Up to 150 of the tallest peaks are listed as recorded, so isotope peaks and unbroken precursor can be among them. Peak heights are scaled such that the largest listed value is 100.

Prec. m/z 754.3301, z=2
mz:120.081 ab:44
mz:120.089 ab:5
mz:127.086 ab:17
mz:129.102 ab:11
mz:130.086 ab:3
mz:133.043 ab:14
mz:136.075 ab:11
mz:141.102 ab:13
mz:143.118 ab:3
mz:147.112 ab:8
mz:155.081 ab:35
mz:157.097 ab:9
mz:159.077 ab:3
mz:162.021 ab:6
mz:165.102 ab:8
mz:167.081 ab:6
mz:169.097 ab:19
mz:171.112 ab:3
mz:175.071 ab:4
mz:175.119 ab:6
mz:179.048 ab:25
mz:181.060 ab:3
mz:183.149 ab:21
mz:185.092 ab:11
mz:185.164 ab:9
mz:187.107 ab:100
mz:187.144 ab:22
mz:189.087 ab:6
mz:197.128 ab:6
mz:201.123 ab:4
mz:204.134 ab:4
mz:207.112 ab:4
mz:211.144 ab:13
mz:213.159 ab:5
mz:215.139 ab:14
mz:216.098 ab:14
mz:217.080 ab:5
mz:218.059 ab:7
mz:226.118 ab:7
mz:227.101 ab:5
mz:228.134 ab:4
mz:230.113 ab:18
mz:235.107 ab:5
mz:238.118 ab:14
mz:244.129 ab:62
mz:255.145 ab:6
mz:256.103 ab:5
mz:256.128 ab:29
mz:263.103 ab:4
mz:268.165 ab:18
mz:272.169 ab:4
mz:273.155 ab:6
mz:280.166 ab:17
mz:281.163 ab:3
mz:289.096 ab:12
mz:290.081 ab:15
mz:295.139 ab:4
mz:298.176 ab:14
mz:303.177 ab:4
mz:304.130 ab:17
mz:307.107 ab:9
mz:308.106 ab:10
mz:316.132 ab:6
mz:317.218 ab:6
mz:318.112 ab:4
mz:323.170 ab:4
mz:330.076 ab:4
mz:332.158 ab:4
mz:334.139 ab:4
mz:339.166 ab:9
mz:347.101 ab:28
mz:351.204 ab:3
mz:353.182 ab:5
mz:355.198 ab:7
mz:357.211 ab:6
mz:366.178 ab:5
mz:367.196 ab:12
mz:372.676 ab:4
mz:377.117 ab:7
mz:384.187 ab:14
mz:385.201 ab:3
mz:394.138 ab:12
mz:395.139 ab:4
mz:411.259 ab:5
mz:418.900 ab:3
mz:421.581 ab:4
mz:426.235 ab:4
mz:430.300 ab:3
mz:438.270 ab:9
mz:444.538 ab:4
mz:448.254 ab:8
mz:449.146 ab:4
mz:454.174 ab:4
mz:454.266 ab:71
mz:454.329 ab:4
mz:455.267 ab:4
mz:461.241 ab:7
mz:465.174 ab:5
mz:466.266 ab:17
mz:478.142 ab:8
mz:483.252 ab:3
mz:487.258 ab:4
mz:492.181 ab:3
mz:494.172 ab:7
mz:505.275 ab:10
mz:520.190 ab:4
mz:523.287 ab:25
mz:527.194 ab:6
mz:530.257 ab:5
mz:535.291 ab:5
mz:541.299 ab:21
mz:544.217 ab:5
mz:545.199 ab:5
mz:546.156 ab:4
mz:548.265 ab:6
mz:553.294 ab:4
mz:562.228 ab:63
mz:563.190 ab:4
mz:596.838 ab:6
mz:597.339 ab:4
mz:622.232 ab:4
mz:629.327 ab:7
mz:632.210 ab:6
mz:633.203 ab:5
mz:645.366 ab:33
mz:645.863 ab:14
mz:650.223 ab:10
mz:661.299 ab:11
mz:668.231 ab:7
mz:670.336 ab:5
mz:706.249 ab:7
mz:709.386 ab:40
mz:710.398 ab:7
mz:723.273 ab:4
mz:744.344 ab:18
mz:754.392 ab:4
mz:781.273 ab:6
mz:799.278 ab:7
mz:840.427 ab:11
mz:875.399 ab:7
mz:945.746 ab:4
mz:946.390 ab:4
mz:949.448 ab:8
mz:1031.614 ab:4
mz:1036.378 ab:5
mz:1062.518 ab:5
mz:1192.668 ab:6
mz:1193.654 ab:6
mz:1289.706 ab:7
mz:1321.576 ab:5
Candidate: SSFC(+57.02)GEMPASPLGPA
How sure: 0.99
Mods: carbamidomethylation on C4; Formula: C64H98N16O22S2; Precursor mass error: -1.8 ppm; Cleavages seen: 8 of 14; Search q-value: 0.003; Taxon: Homo sapiens; Observed mass: 1506.646 Da; Peptide ends: one end was not made by the enzyme
Fragment ions: Imm-F 120.081 | Imm-C(cam) 133.043 | y2-H2O 169.097 | b2 175.071 | y2 187.107 | y3-H2O 226.118 | int. PAS-H2O 238.118 | y3 244.129 | int. PAS 256.128 | int. PLG 268.165 | int. SPL-H2O 280.166 | int. SPL 298.176 | b3-H2O 304.130 | int. GEM 318.112 | int. C(+57.02)GE 347.101 | int. PASP 353.182 | int. SPLG 355.198 | y4 357.211 | int. SFC(+57.02) 395.139 | y5 454.266 | y5 isotope 455.267 | int. PASPL 466.266 | int. C(+57.02)GEM 478.142 | int. FC(+57.02)GE 494.172 | y6-H2O 523.287 | y6 541.299 | b6-H2O 650.223 | b6 668.231 | y8 709.386 | b7-H2O 781.273 | b7 799.278 | y9 840.427 | b10-H2O 1036.378

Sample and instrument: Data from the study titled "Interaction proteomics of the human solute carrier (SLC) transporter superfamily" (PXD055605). The sample under study is from Homo sapiens. Sample details: strain: HEK 293 Jump In T-REx; material: cells; genotype: overexpression of strep-HA-tagged SLC15A3; treatment: doxycycline induction; dose: 1 µg/mL doxycycline; time: 24 h induction; medium: high-glucose DMEM with 10% FBS; extract: StrepTactin affinity purification. The peptides result from digestion with trypsin. MS/MS on Q Exactive, fragmentation by HCD.